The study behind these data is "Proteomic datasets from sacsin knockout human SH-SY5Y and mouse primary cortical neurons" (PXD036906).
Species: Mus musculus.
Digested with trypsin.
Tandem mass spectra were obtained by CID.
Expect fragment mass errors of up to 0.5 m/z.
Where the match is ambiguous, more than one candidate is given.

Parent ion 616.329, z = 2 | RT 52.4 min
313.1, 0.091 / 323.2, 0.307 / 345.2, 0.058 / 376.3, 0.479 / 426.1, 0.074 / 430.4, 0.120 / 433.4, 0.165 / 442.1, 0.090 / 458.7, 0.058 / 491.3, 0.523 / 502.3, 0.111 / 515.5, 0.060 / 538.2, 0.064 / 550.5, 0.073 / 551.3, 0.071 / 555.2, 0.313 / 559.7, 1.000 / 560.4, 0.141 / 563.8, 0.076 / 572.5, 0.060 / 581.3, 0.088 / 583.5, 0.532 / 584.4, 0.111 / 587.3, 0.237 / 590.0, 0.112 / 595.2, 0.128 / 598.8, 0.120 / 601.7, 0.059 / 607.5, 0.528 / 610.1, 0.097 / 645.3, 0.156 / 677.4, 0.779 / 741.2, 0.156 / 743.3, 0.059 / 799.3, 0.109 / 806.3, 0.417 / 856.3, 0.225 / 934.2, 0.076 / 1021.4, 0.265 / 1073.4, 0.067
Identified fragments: y1+ at 376.3 | y2+ at 491.3 | y3+ at 677.4 | y4+ at 806.3 | y6+ at 1021.4 | y7++ at 559.7 | b4+ at 426.1 | b5+ at 555.2 | b6+ at 741.2 | b7+ at 856.3 | y5-H2O++ at 458.7 | y6-H2O++ at 502.3 | b5-NH3+ at 538.2 | p-H2O++ at 607.5
Shortlist:
* LPSQEWDK[TMT6plex] (0.99)
Modified residues: a TMT 6/10/11-plex tag on K8; Matched intensity: 60%; Cleavages seen: 6 of 7; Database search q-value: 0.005; Residues the ladder does not order: S3-Q4